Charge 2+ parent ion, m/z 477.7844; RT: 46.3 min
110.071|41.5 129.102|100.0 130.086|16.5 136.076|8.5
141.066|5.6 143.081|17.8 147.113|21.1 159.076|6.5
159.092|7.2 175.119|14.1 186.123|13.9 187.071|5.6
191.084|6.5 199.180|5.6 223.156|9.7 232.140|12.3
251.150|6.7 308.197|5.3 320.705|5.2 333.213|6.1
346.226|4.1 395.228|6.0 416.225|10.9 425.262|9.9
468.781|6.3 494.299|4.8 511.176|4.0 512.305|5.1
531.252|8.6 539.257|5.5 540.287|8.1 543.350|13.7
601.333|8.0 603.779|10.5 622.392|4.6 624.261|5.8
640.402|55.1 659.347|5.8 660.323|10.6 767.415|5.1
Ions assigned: 147.113 y1 +K | 333.213 y3 +SV | 543.350 y5 +PI | 640.402 y6 +P | 320.705 y6^2 | 187.071 b2 +EG | 129.102 y1-H2O | 130.086 y1-NH3 | 622.392 y6-H2O | 159.076 a2 | 468.781 parent-H2O^2 | 308.197 internal PPI | 395.228 internal PPIS | 494.299 internal PPISV
Proposed peptides:
  EGKPPISVK | 0.99
Modifications: none | Chemical formula: C43H75N11O13 | Calculated monoisotopic mass: 953.5546 Da | Precursor mass error: -0.3 ppm | Explained intensity: 51% | Bonds covered: 5 of 8 | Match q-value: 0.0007 | Order not shown by the fragments: E1-G2, P5-I6, S7-V8

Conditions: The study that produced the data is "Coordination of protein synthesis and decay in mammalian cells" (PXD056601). This one is from Mus musculus. Cleaved with trypsin. The instrument in this experiment was Orbitrap Exploris 480; ions were fragmented by HCD.